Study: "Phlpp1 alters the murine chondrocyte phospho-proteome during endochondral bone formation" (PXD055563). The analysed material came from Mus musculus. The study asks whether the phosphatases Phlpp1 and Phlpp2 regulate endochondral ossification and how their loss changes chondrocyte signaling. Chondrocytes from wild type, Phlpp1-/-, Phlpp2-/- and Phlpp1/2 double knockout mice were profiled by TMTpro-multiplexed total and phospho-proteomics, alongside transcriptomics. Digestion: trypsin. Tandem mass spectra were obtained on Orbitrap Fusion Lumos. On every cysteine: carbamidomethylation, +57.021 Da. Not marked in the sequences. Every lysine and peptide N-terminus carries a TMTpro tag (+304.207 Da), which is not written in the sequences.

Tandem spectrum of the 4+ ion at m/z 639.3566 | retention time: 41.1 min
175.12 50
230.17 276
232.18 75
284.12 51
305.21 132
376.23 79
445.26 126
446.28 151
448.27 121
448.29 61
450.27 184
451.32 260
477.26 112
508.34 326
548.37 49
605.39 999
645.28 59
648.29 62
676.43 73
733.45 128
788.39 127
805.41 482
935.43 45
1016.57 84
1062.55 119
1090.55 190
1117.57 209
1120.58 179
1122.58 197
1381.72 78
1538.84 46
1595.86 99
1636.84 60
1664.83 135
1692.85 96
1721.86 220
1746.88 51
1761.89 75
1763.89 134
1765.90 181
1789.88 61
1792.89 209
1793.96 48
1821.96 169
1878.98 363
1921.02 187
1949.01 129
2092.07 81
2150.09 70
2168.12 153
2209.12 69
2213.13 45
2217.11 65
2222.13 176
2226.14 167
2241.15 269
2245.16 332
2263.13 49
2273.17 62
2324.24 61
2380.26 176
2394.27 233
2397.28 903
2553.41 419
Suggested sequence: unidentified
Observed mass: 2553.397 Da